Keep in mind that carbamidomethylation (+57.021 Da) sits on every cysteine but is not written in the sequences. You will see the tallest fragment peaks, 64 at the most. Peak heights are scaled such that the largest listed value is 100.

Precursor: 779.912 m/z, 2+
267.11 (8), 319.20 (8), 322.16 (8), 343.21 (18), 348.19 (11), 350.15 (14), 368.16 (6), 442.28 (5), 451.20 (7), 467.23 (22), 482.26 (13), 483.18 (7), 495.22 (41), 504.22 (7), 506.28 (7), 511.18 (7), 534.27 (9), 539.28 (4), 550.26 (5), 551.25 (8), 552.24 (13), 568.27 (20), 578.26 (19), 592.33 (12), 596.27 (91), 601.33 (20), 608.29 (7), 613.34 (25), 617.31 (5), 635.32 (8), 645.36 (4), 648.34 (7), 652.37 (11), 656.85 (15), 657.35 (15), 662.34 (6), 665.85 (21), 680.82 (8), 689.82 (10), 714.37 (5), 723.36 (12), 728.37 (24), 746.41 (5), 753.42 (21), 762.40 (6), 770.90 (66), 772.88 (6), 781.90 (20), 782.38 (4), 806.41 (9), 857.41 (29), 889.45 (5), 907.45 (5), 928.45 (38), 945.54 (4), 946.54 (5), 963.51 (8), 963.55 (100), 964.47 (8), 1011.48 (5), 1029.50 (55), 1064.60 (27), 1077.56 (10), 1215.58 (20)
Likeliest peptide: LDEHTPLTGLYTAK
Confidence in the match: 99%
Modifications: none
Molecular formula: C70H111N17O23
Calculated monoisotopic mass: 1557.8039 Da
Matched intensity: 60%
Measured neutral mass: 1557.809 Da
Order not fixed by the main ion series: P6-L7, T12-K14
Fragment matches: 963.55 is y9+; 596.27 is b5+; 770.90 is precursor-H2O++; 495.22 is b4+; 1064.60 is y10+; 467.23 is a4+; 665.85 is y12++; 753.42 is y7+; 601.33 is y11++; 568.27 is a5+; 578.26 is b5-H2O+; 657.35 is y12-H2O++ isotope; 656.85 is y12-H2O++; 482.26 is y4+; 592.33 is y11-H2O++; 723.36 is y13++; 652.37 is y6+; 1077.56 is b10+; 806.41 is b7+; 964.47 is b9+; 319.20 is y3+; 267.11 is internal EH; 483.18 is internal DEHT; 368.16 is internal EHT; 662.34 is b12-H2O++; 714.37 is y13-H2O++; 907.45 is b8+; 946.54 is y9-H2O+ isotope; 889.45 is b8-H2O+; 539.28 is b10++; 645.36 is internal PLTGLY; 945.54 is y9-H2O+

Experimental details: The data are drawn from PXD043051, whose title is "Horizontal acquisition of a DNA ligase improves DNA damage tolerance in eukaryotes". Organism: Adineta vaga. Sample conditions: material: whole animal soluble protein extract. The proteins were cleaved with trypsin. Tandem mass spectra were obtained on timsTOF Pro.